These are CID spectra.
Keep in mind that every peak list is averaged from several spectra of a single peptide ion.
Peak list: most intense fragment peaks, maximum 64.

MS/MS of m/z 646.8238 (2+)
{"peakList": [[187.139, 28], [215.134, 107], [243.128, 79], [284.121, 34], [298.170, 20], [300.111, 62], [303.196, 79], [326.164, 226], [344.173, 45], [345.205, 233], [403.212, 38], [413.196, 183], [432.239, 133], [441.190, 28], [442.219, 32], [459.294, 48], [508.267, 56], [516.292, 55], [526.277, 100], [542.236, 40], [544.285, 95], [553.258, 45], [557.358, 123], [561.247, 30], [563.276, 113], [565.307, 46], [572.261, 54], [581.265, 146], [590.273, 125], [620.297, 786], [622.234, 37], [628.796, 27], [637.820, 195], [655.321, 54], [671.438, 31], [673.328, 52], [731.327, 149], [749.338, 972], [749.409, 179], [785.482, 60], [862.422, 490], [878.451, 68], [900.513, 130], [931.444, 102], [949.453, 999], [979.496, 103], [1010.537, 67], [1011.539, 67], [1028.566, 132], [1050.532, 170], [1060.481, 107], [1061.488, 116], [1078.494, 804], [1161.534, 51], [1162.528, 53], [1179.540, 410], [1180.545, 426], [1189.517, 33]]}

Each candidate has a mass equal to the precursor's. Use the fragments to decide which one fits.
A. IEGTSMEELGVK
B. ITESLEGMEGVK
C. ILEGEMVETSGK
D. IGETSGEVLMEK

Option B. b and y ions matched: 6 for A, 14 for B, 3 for C and 3 for D.

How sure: very high
Fragment ions:
ion	m/z
y3	303.196
y4	432.239
y5	563.276
y6	620.297
y7	749.338
y8	862.422
y9	949.453
y10	1078.494
y11	1179.540
y11^2	590.273
b2	215.134
b3	344.173
b5	544.285
b6	673.328
y7-18	731.327
y9-18	931.444
y10-18	1060.481
y11-18	1161.534
y11-18^2	581.265
b3-18	326.164
b4-18	413.196
b5-18	526.277
b6-18	655.321
a2	187.139
a5	516.292
internal-LE	243.128
y10-18 iso1	1061.488
y11-18 iso1	1162.528
y11 iso1	1180.545